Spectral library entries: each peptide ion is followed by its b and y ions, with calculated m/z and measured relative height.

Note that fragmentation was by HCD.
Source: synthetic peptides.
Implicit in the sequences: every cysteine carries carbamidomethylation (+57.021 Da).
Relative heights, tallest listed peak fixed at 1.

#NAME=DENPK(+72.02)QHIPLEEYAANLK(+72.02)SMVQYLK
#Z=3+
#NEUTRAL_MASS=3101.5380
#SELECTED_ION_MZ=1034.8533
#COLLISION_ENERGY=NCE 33
mz,height,annotation
147.113,0.39,y1
245.077,0.24,b2
260.197,0.20,y2
359.120,0.14,b3
423.260,0.29,y3
551.319,0.29,y4
650.387,0.14,y5
781.428,0.24,y6
868.460,0.89,y7
868.910,0.11,b14²⁺
921.406,0.33,b7
1034.490,1.00,b8
1035.035,0.68,y17²⁺
1068.576,0.62,y8
1181.660,0.22,y9
1244.627,0.38,b10
1295.703,0.34,y10
1372.720,0.29,y22²⁺
1373.670,0.21,b11
1437.777,0.17,y12
1478.724,0.17,b24²⁺
1502.712,0.21,b12
1736.813,0.12,b14
END

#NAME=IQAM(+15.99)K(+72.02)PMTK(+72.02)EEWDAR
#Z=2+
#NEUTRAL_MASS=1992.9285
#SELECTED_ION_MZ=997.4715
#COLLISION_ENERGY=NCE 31
mz,height,annotation
175.119,0.29,y1
242.150,0.56,b2
246.156,0.44,y2
313.187,0.46,b3
361.183,0.12,y3
444.720,0.04,b7²⁺
460.222,0.26,b4
495.243,0.02,b8²⁺
503.235,0.09,y7²⁺
547.262,0.31,y4
660.339,0.14,b5
667.806,0.23,y10²⁺
676.305,0.21,y5
767.864,0.16,y11²⁺
805.348,0.11,y6
841.382,0.05,y12²⁺
989.479,0.07,b8
1005.464,0.16,y7
1106.511,0.11,y8
1237.552,0.01,y9
1334.604,1.00,y10
1534.721,0.12,y11
1681.756,0.03,y12
END

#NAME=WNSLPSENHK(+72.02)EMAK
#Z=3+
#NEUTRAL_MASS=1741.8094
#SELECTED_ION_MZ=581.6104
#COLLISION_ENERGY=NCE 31
mz,height,annotation
147.113,0.19,y1
218.150,0.09,y2
301.130,0.10,b2
339.678,0.01,y5²⁺
349.190,0.07,y3
388.162,0.05,b3
408.208,0.03,y6²⁺
465.229,0.04,y7²⁺
478.233,0.05,y4
529.750,0.03,y8²⁺
533.241,0.01,b9²⁺
573.266,0.10,y9²⁺
621.793,1.00,y10²⁺
678.335,0.27,y11²⁺
678.349,0.27,y5
685.330,0.01,b6
697.820,0.01,b11²⁺
721.851,0.08,y12²⁺
763.341,0.01,b12²⁺
778.872,0.05,y13²⁺
798.859,0.01,b13²⁺
814.373,0.01,b7
815.408,0.06,y6
929.451,0.05,y7
1058.494,0.04,y8
1065.475,0.01,b9
1145.526,0.07,y9
1242.578,0.25,y10
1355.662,0.01,y11
1394.634,0.01,b11
END

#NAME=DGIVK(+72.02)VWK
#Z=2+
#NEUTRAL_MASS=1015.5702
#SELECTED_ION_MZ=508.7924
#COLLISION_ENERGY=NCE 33
mz,height,annotation
147.113,0.24,y1
173.056,0.10,b2
286.140,0.25,b3
333.192,0.57,y2
366.226,0.09,y5²⁺
385.208,0.03,b4
422.768,0.02,y6²⁺
432.261,0.24,y3
585.324,0.07,b5
632.377,0.63,y4
731.445,1.00,y5
844.529,0.06,y6
901.551,0.03,y7
END

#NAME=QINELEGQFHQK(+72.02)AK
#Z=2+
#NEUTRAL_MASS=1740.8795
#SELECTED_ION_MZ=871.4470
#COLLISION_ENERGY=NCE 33
mz,height,annotation
147.113,0.38,y1
242.150,1.00,b2
356.193,0.41,b3
418.266,0.05,y3
485.235,0.13,b4
546.325,0.07,y4
598.320,0.28,b5
727.362,0.08,b6
END

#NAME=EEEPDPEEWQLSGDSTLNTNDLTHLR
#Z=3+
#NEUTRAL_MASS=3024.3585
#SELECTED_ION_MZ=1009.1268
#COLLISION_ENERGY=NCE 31
mz,height,annotation
175.119,0.41,y1
259.092,0.97,b2
288.203,0.17,y2
320.200,0.01,y5²⁺
377.714,0.01,y6²⁺
388.135,0.58,b3
425.262,0.20,y3
434.735,0.12,y7²⁺
485.259,0.02,y8²⁺
526.310,0.31,y4
542.281,0.08,y9²⁺
598.823,0.03,y10²⁺
600.215,0.02,b5
639.394,0.24,y5
692.863,0.13,y12²⁺
754.421,0.23,y6
778.887,0.25,y14²⁺
822.403,0.64,y15²⁺
826.310,0.02,b7
868.464,0.35,y7
878.945,0.20,y16²⁺
942.974,0.29,y17²⁺
955.353,0.08,b8
969.511,0.27,y8
1036.014,0.56,y18²⁺
1083.554,0.73,y9
1100.535,0.43,y19²⁺
1141.432,0.10,b9
1165.056,0.15,y20²⁺
1196.638,0.21,y10
1213.583,1.00,y21²⁺
1269.491,0.03,b10
1271.096,0.15,y22²⁺
1319.623,0.89,y23²⁺
1369.589,0.12,b24²⁺
1384.718,0.09,y12
1469.607,0.04,b12
1499.745,0.01,y13
1556.766,0.05,y14
1641.655,0.05,b14
1643.798,0.09,y15
1756.882,0.06,y16
1884.941,0.05,y17
END

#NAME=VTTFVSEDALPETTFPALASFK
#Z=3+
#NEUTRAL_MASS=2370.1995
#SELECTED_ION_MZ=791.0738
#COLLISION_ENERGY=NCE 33
mz,height,annotation
147.113,0.20,y1
201.123,0.20,b2
294.181,0.11,y2
302.171,0.07,b3
367.216,0.11,y7²⁺
381.213,0.22,y3
449.239,0.18,b4
452.250,0.16,y4
548.308,0.12,b5
565.334,0.14,y5
636.372,0.08,y6
654.845,0.17,y12²⁺
733.424,1.00,y7
879.409,0.06,b8
880.493,0.37,y8
950.447,0.15,b9
981.540,0.25,y9
1063.531,0.08,b10
1082.588,0.42,y10
1211.631,0.17,y11
1308.683,0.61,y12
END